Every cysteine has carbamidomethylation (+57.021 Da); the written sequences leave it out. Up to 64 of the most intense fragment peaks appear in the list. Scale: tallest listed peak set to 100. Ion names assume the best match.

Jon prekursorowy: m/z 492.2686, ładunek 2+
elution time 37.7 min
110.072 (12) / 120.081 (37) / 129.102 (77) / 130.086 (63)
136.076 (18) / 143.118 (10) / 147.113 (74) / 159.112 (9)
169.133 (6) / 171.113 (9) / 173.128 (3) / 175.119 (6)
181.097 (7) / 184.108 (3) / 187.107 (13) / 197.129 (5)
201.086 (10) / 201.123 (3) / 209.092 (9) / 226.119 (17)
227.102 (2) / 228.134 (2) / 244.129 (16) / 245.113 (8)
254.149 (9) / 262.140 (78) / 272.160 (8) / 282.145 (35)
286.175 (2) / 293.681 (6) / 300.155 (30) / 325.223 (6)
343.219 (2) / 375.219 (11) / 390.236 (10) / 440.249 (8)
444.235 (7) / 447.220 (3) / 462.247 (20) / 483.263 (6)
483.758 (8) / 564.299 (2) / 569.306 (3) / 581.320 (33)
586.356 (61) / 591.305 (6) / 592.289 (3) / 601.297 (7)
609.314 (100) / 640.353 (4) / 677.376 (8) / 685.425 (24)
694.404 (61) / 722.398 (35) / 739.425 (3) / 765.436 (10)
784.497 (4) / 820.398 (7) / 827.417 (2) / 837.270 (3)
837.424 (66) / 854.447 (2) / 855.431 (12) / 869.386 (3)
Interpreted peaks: 147.113 -> y1+ +K; 262.140 -> y2+ +D; 375.219 -> y3+ +I; 462.247 -> y4+ +S; 591.305 -> y5+ +E; 827.417 -> y7+ +HV; 609.314 -> b5+; 722.398 -> b6+ +I; 837.424 -> b7+ +D; 129.102 -> y1-H2O+; 130.086 -> y1-NH3+; 244.129 -> y2-H2O+; 245.113 -> y2-NH3+; 592.289 -> b5-NH3+; 820.398 -> b7-NH3+; 694.404 -> a6+; 483.263 -> precursor-H2O++; 483.758 -> precursor-NH3++; 173.128 -> internal SI-CO; 201.123 -> internal SI; 110.072 -> immonium H
Call: RHVESIDK
How sure: high
Modified residues: none | Calculated mass: 982.5196 Da | Precursor mass error: +3.1 ppm | Bonds covered: 6 of 7 | From protein: Leucine-rich repeat-containing protein 1 (LRRC1, Q9BTT6) | Protein's organism: Homo sapiens | Observed mass: 982.523 Da | Termini: one end was not made by the enzyme | Order taken from the database: H2-V3

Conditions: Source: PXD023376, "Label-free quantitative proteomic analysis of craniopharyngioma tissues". Organism(s): Homo sapiens. Sample conditions: material: tumor tissue; clinical group: papillary craniopharyngioma. Peptides were produced with trypsin as the protease. Spectra were recorded on Q Exactive Plus using HCD fragmentation.